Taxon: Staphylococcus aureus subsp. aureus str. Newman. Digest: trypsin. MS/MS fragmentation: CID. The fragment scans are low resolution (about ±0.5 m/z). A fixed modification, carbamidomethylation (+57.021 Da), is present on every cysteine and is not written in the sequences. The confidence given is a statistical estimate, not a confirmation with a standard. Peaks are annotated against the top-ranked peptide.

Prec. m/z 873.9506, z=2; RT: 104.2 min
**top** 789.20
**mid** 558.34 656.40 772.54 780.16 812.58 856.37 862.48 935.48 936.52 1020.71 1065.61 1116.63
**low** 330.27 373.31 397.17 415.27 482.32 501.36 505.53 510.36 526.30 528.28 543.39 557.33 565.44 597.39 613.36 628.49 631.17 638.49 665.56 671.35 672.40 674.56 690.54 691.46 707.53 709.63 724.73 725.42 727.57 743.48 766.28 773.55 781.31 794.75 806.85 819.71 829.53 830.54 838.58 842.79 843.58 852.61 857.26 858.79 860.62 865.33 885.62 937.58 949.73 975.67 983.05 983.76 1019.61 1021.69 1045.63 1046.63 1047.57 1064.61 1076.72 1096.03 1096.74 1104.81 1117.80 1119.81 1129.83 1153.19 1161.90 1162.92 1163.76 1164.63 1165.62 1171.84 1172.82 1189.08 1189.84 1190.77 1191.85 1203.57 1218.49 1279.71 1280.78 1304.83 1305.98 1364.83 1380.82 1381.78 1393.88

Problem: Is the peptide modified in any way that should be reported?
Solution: Yes. The peptide carries the following: a heavy SILAC label on R16.

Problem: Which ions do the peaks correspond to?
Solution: 373.31 y3; 501.36 y4; 558.34 y5; 671.35 y6; 772.54 y7; 885.62 y8; 1045.63 y9; 1116.63 y10; 1279.71 y11; 1380.82 y12; 789.20 y14^2+; 862.48 b8; 975.67 b9; 1076.72 b10; 1189.84 b11; 780.16 y14-H2O^2+; 613.36 b6-H2O; 674.56 a7; 672.40 y6 M+1; 773.55 y7 M+1; 1046.63 y9 M+1; 1117.80 y10 M+1; 1280.78 y11 M+1; 1381.78 y12 M+1

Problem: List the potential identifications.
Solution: GIPVTYACLTLGQMGR[Label:13C(6)15N(4)] (secure, 99%)

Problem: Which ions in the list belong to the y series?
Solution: y3, y4, y5, y6, y7, y8, y9, y10, y11, y12 and y14.